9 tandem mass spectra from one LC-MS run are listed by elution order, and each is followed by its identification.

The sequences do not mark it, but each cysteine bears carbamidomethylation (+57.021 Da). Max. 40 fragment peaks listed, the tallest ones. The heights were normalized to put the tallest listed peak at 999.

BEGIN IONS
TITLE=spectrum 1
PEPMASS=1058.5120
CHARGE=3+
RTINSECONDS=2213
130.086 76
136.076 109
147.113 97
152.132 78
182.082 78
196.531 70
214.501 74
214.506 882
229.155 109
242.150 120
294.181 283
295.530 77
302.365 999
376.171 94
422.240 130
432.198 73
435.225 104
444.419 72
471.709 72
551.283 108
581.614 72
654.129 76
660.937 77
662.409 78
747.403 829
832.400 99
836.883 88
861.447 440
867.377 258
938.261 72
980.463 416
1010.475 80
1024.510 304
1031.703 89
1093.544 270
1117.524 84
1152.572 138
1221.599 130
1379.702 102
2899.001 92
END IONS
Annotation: 147.113: y1 +K, 294.181: y2 +F, 422.240: y3 +Q, 551.283: y4 +E, 747.403: y6 +PV, 861.447: y7 +N, 1024.510: y8 +Y, 1152.572: y9 +Q, 1379.702: y11 +NI, 867.377: b8, 980.463: b9 +I, 1093.544: b10 +L, 1221.599: b11 +Q, 832.400: b15++, 1010.475: b18++ +ENI, 130.086: y1-NH3, 432.198: b4-H2O, 242.150: internal LQ, 136.076: Y immonium
Proposed peptides:
1) SQHPM[Oxidation]AQAILQQANEENIQYNPVEQFK at M+2 - confident
Elemental formula: C137H211N39O46S
Calculated monoisotopic mass: 3170.5091 Da
Explained intensity: 54%

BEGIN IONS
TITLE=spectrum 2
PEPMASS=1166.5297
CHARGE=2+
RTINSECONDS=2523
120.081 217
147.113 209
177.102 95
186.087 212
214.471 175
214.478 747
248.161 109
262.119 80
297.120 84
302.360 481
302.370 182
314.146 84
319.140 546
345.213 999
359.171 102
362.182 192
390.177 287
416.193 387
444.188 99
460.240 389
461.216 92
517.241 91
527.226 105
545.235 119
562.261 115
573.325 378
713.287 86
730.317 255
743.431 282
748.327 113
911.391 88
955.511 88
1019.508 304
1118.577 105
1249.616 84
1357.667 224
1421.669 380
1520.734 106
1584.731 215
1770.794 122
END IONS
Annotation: 147.113: y1 +K, 248.161: y2 +T, 345.213: y3 +P, 460.240: y4 +D, 573.325: y5 +L, 743.431: y7 +GI, 1019.508: y9 +EM[Oxidation], 1118.577: y10 +V, 1249.616: y11 +M, 1421.669: y13 +GD, 1584.731: y14 +Y, 1770.794: y16 +GE, 319.140: b3 +GFN, 390.177: b4 +A, 461.216: b5 +A, 562.261: b6 +T, 748.327: b8 +GE, 911.391: b9 +Y, 955.511: y9-CH4SO, 1357.667: y13-CH4SO, 1520.734: y14-CH4SO, 444.188: b5-NH3, 545.235: b6-NH3, 730.317: b8-H2O, 177.102: a2, 362.182: a4, 186.087: internal NA, 262.119: internal FN, 120.081: F immonium
Proposed peptides:
1) GFNAATGEYGDMVEM[Oxidation]GILDPTK - confident
Elemental formula: C100H154N24O36S2
Calculated monoisotopic mass: 2331.0399 Da
Mass error: +2.1 ppm
Explained intensity: 72%

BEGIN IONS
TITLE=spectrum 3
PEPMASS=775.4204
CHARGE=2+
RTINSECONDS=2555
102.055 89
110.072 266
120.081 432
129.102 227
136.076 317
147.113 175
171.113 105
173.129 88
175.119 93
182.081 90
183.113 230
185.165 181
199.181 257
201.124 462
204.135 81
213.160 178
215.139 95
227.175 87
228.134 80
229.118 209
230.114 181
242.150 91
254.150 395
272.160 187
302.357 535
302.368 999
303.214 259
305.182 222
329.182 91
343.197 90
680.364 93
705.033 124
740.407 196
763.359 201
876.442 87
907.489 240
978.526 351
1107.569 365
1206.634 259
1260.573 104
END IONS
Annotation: 147.113: y1 +K, 204.135: y2 +G, 305.182: y3 +T, 680.364: y6 +DLF, 907.489: y8 +NI, 978.526: y9 +A, 1107.569: y10 +E, 1206.634: y11 +V, 201.124: b2 +IS, 272.160: b3 +A, 343.197: b4 +A, 129.102: y1-H2O, 183.113: b2-H2O, 254.150: b3-H2O, 173.129: a2, 171.113: internal AV, 228.134: internal NI, 229.118: internal VE, 230.114: internal SAA, 242.150: internal AAV, 329.182: internal SAAV, 102.055: E immonium, 120.081: F immonium
Proposed peptides:
1) ISAAVEANIDLFTGK at M+1 - confident
Elemental formula: C69H113N17O23
Calculated monoisotopic mass: 1547.8195 Da
Explained intensity: 54%

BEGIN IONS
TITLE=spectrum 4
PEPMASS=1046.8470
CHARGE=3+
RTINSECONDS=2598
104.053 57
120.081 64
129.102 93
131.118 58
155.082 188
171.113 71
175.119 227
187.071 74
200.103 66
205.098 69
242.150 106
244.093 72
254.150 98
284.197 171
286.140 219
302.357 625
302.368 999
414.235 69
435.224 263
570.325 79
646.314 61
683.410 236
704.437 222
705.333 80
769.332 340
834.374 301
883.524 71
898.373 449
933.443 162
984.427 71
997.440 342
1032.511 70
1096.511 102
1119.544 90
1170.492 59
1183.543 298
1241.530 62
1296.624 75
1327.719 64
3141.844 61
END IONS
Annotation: 175.119: y1 +R, 769.332: y6, 898.373: y7 +E, 997.440: y8 +V, 1096.511: y9 +V, 1183.543: y10 +S, 1296.624: y11 +L, 414.235: b4, 570.325: b6 +GV, 683.410: b7 +I, 883.524: b9 +TV, 705.333: y6-CH4SO, 834.374: y7-CH4SO, 933.443: y8-CH4SO, 1032.511: y9-CH4SO, 1119.544: y10-CH4SO, 129.102: a2, 286.140: internal EGV, 104.053: M immonium, 120.081: F immonium
Proposed peptides:
1) VGKEGVITVEDGNGLENELSVVEGM[Oxidation]QFDR at M+2 - probable
Elemental formula: C132H214N36O50S
Calculated monoisotopic mass: 3135.5030 Da
Explained intensity: 50%

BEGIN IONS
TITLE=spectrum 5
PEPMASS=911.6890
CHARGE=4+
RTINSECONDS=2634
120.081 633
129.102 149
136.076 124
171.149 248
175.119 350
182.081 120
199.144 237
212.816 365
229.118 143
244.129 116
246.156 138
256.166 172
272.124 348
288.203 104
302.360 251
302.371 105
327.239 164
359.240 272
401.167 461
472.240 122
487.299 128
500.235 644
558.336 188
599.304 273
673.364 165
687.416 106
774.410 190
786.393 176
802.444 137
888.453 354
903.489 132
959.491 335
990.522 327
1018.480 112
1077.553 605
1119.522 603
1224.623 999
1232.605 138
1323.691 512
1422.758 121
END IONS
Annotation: 175.119: y1 +R, 288.203: y2 +L, 359.240: y3 +A, 487.299: y4 +Q, 558.336: y5 +A, 673.364: y6 +D, 774.410: y7 +T, 888.453: y8 +N, 959.491: y9 +A, 1119.522: y10 +C, 1232.605: y11 +I, 199.144: b2 +VV, 256.166: b3 +G, 1018.480: b22++, 171.149: a2, 272.124: internal DGV, 401.167: internal DGVE, 120.081: F immonium
Proposed peptides:
1) VVGVGGGGGNAVEHM[Oxidation]VAENIDGVEFICANTDAQALR at M+1 - probable
Elemental formula: C152H244N46O54S2
Calculated monoisotopic mass: 3641.7202 Da
Explained intensity: 46%

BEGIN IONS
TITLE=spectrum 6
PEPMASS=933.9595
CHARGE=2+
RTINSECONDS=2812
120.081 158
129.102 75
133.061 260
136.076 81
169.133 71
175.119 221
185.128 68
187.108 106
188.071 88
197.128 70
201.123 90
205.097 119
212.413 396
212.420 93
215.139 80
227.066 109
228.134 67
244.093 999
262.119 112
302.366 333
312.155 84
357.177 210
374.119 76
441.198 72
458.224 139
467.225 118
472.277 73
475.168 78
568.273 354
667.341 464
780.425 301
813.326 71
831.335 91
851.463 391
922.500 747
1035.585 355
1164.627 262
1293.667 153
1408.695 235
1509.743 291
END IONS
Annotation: 175.119: y1 +R, 467.225: y3 +YE, 568.273: y4 +T, 667.341: y5 +V, 780.425: y6 +I, 851.463: y7 +A, 922.500: y8 +A, 1035.585: y9 +I, 1164.627: y10 +E, 1293.667: y11 +E, 1408.695: y12 +D, 1509.743: y13 +T, 244.093: b2 +DQ, 357.177: b3 +L, 458.224: b4 +T, 831.335: b7 +DEE, 227.066: b2-NH3, 441.198: b4-NH3, 813.326: b7-H2O, 185.128: internal IA, 197.128: internal LT-H2O, 201.123: internal VT, 215.139: internal LT, 374.119: internal DEE, 475.168: internal TDEE, 136.076: Y immonium
Proposed peptides:
1) DQLTDEEIAAIVTYER at M+1 - confident
Elemental formula: C80H128N20O31
Calculated monoisotopic mass: 1864.9054 Da
Explained intensity: 75%

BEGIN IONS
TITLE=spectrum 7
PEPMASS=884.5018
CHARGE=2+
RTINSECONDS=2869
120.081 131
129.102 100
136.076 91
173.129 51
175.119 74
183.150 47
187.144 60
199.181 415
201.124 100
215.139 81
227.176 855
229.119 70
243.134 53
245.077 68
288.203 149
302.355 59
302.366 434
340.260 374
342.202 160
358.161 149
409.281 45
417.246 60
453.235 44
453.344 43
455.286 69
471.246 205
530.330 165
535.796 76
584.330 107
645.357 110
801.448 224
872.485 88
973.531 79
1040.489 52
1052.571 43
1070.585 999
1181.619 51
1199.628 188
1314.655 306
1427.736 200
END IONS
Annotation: 175.119: y1 +R, 288.203: y2 +I, 417.246: y3 +E, 530.330: y4 +I, 645.357: y5 +D, 801.448: y7 +GV, 872.485: y8 +A, 973.531: y9 +T, 1070.585: y10 +P, 535.796: y10++, 1199.628: y11 +E, 1314.655: y12 +D, 1427.736: y13 +L, 227.176: b2 +LL, 340.260: b3 +I, 453.344: b4 +L, 1052.571: y10-H2O, 1181.619: y11-H2O, 199.181: a2, 201.124: internal LD-CO, 215.139: internal IE-CO, 229.119: internal LD, 243.134: internal IE, 245.077: internal DE, 342.202: internal ILD, 358.161: internal LDE, 455.286: internal LILD, 471.246: internal ILDE
Proposed peptides:
1) LLILDEPTAGVDIEIR at M+1 - confident
Elemental formula: C79H135N19O26
Calculated monoisotopic mass: 1765.9826 Da
Explained intensity: 82%

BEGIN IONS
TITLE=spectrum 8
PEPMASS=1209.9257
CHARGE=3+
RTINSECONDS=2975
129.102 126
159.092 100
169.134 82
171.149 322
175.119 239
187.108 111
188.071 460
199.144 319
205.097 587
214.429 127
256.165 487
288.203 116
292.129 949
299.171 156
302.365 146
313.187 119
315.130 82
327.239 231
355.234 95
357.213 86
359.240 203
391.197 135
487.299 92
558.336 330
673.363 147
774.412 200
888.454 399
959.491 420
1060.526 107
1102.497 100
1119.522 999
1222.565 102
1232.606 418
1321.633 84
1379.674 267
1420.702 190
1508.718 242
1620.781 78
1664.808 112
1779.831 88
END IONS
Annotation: 175.119: y1 +R, 288.203: y2 +L, 359.240: y3 +A, 487.299: y4 +Q, 558.336: y5 +A, 673.363: y6 +D, 774.412: y7 +T, 888.454: y8 +N, 959.491: y9 +A, 1119.522: y10 +C, 1232.606: y11 +I, 1379.674: y12 +F, 1508.718: y13 +E, 1664.808: y15 +GV, 1779.831: y16 +D, 199.144: b2 +VV, 256.165: b3 +G, 355.234: b4 +V, 1321.633: b15, 1420.702: b16 +V, 1620.781: b18 +AE, 1102.497: y10-NH3, 171.149: a2, 327.239: a4, 313.187: internal QAL, 315.130: internal AEN
Proposed peptides:
1) VVGVGGGGGNAVEHMVAENIDGVEFICANTDAQALR at M+1 - probable
Elemental formula: C152H244N46O53S2
Calculated monoisotopic mass: 3625.7253 Da
Explained intensity: 66%

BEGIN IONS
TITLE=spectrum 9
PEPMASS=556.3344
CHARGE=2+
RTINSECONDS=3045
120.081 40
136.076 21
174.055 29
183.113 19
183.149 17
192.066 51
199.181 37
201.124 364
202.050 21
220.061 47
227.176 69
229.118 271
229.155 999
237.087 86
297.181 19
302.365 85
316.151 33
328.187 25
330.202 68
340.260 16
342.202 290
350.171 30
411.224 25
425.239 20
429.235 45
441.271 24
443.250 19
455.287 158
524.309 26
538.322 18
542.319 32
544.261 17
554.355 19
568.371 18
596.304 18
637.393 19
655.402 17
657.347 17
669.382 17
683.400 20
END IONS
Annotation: 229.155: y2 +PL, 330.202: y3 +T, 229.118: b2 +DI, 342.202: b3 +L, 455.287: b4 +L, 568.371: b5 +L, 683.400: b6 +D, 201.124: a2, 655.402: a6, 199.181: internal IL-CO, 227.176: internal IL, 316.151: internal DVT, 328.187: internal LDV, 340.260: internal ILL, 429.235: internal LDVT, 441.271: internal LLDV
Proposed peptides:
1) DILLLDVTPL - confident
Elemental formula: C52H90N10O16
Calculated monoisotopic mass: 1110.6536 Da
Mass error: +0.6 ppm
Explained intensity: 78%

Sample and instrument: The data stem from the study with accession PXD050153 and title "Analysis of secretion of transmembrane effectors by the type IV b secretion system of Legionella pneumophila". Material from Legionella pneumophila was analysed. The protease here was trypsin. Setup: Q Exactive, HCD.